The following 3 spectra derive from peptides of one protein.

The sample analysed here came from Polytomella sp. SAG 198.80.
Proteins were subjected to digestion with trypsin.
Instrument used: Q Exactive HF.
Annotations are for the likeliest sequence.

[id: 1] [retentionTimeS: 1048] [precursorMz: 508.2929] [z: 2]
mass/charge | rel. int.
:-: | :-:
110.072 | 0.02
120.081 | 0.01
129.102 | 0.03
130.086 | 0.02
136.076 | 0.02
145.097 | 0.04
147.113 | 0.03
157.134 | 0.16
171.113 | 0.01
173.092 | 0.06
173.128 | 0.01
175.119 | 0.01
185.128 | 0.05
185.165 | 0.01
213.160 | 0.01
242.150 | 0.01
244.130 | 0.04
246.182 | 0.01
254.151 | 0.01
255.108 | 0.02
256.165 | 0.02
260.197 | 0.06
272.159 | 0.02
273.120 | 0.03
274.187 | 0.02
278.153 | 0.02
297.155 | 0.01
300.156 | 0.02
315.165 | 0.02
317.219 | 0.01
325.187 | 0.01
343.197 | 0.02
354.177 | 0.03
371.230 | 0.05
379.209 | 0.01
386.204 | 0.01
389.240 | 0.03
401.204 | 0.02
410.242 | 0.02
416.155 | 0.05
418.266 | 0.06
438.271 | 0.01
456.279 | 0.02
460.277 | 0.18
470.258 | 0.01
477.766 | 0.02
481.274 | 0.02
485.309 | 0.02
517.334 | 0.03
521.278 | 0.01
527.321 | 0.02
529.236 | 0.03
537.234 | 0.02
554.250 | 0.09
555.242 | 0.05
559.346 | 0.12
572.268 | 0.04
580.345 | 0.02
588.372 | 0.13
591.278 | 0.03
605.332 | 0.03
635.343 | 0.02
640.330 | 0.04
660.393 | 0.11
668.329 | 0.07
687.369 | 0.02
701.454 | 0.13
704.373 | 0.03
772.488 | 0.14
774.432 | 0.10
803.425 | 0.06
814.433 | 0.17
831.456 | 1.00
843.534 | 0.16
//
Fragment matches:
147.113 → y(1)
260.197 → y(2)
389.240 → y(3)
460.277 → y(4)
559.346 → y(5)
660.393 → y(6)
774.432 → y(7)
831.456 → y(8)
185.128 → b(2)
242.150 → b(3)
129.102 → y(1)-H2O
130.086 → y(1)-NH3
371.230 → y(3)-H2O
379.209 → y(7)-NH3^2
814.433 → y(8)-NH3
157.134 → a(2)
171.113 → int(LG)
254.151 → int(TVA-H2O)
255.108 → int(GNT-H2O)
272.159 → int(TVA)
273.120 → int(GNT)
297.155 → int(NTV-H2O)
300.156 → int(VAE)
315.165 → int(NTV)
386.204 → int(LGNT)
401.204 → int(TVAE)
Proposed peptide: ALGNTVAELK
Assignment confidence: 0.99

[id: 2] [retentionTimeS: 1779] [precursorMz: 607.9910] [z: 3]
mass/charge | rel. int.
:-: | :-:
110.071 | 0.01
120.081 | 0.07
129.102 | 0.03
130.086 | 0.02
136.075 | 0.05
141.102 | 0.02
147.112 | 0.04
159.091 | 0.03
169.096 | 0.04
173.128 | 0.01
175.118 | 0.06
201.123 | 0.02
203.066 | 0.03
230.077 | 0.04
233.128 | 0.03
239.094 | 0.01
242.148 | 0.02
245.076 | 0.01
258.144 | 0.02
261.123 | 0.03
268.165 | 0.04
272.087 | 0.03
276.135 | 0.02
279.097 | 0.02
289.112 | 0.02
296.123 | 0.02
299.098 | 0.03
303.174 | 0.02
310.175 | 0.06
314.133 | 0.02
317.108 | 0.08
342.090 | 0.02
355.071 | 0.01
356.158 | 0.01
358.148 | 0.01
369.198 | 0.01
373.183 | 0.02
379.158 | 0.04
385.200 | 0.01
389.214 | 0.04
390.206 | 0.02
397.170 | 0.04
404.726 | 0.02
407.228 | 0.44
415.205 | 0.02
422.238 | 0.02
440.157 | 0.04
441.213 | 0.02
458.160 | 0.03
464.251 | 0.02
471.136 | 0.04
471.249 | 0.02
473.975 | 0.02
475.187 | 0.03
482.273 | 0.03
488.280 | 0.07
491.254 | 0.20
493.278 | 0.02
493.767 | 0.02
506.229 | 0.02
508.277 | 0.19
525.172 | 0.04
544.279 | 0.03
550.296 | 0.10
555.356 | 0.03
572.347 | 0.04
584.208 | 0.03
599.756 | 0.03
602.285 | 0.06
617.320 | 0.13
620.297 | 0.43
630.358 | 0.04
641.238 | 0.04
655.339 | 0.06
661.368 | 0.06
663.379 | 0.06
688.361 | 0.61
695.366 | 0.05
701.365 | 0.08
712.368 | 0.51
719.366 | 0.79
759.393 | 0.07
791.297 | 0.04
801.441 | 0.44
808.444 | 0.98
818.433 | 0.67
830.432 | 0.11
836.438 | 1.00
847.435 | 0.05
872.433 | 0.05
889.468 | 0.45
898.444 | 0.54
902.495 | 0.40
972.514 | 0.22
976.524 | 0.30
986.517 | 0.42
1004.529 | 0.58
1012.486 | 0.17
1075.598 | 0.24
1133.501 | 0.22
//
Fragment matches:
175.118 → y(1)
303.174 → y(2)
390.206 → y(3)
491.254 → y(4)
620.297 → y(5)
719.366 → y(6)
818.433 → y(7)
889.468 → y(8)
986.517 → y(9)
493.767 → y(9)^2
836.438 → b(8)
1004.529 → b(10)
373.183 → y(3)-NH3
602.285 → y(5)-H2O
872.433 → y(8)-NH3
415.205 → b(4)-NH3
808.444 → a(8)
242.148 → int(GAI)
258.144 → int(ISG)
268.165 → int(PAV)
120.081 → imm. F
Proposed peptide: FRGAISGFPAVVETSQR
Assignment confidence: 0.99

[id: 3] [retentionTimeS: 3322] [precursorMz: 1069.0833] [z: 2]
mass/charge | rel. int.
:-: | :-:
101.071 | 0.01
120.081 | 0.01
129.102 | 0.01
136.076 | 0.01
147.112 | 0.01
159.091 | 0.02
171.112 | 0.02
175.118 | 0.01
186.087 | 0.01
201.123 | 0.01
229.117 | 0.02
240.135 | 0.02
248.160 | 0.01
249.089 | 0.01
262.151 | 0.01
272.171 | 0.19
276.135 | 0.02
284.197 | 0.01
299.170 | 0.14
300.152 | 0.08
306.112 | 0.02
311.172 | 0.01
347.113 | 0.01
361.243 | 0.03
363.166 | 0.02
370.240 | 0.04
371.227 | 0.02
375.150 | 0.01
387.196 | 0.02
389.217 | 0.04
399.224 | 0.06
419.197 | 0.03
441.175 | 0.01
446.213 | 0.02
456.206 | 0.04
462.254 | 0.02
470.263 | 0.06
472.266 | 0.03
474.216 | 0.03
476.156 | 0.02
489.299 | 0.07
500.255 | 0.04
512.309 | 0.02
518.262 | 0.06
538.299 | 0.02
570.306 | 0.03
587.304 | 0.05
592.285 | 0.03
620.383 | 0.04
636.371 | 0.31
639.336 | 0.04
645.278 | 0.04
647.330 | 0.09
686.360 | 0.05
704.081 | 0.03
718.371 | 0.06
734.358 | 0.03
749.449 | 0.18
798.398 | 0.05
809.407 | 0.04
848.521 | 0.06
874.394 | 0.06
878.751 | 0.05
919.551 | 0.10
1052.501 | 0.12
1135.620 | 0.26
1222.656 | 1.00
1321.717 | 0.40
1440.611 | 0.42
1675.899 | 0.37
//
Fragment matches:
147.112 → y(1)
248.160 → y(2)
361.243 → y(3)
489.299 → y(4)
636.371 → y(5)
749.449 → y(6)
848.521 → y(7)
919.551 → y(8)
1135.620 → y(10)
1222.656 → y(11)
1321.717 → y(12)
171.112 → b(2)
299.170 → b(3)
129.102 → y(1)-H2O
538.299 → b(6)-H2O
186.087 → int(GQ)
249.089 → int(TM(+15.99))
276.135 → int(FQ)
284.197 → int(AVI)
300.152 → int(EAV)
306.112 → int(GTM(+15.99))
375.150 → int(SSEA)
389.217 → int(IFQ)
419.197 → int(GTM(+15.99)L)
101.071 → imm. Q
120.081 → imm. F
Proposed peptide: LGQVGTM(+15.99)LVSSEAVIFQLTK
Assignment confidence: 0.99

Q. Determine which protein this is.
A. Isochorismatase-like domain-containing protein (PPAR00522_LOCUS15219, A0A7S0V9V2, Polytomella parva).

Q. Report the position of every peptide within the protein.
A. FRGAISGFPAVVETSQR (28-44), ALGNTVAELK (65-74), LGQVGTMLVSSEAVIFQLTK (156-175).

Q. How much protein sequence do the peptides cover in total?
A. covered=47; length=202 residues; coverage=23%